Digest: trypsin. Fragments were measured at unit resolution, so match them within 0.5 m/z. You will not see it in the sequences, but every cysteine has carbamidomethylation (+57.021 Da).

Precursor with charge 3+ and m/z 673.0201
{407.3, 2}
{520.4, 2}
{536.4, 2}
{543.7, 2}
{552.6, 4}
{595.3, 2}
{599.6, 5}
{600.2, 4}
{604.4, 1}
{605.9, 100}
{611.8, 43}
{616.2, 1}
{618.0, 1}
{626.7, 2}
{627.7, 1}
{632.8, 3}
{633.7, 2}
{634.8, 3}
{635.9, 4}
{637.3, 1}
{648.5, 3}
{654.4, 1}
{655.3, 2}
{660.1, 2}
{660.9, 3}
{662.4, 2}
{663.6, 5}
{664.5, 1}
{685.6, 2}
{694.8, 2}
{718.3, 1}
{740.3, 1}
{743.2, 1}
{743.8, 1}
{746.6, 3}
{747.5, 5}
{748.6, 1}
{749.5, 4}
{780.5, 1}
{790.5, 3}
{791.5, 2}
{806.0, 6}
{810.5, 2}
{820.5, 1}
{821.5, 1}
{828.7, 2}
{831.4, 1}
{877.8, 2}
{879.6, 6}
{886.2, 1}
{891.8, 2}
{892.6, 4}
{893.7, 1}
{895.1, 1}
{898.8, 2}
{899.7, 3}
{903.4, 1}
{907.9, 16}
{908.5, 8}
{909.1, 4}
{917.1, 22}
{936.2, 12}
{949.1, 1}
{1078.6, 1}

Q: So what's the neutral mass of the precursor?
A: 2016.038 Da, found by subtracting 1.00728 from the m/z and multiplying the difference by 3.

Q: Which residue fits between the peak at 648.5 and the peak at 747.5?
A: The two peaks differ by 99.0; this matches valine (V), residue mass 99.1.

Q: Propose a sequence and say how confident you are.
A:
  ALPGKEDVEDSEVQIFIK - secure, 99%

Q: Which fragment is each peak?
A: y16-H2O+++ at 605.9; y16+++ at 611.8; b12++ at 635.9; y5 at 648.5; y6 at 747.5; y6 isotope at 748.6; b14++ at 749.5; b15++ at 806.0; b16++ at 879.6; y16-H2O++ at 907.9; y16++ at 917.1; b17++ at 936.2

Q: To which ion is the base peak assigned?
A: The peak at m/z 605.9 is the ion y16-H2O+++, which here means the last 16 residues (PGKEDVEDSEVQIFIK), charge 3+ after loss of water.

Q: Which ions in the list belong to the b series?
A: b12, b14, b15, b16 and b17.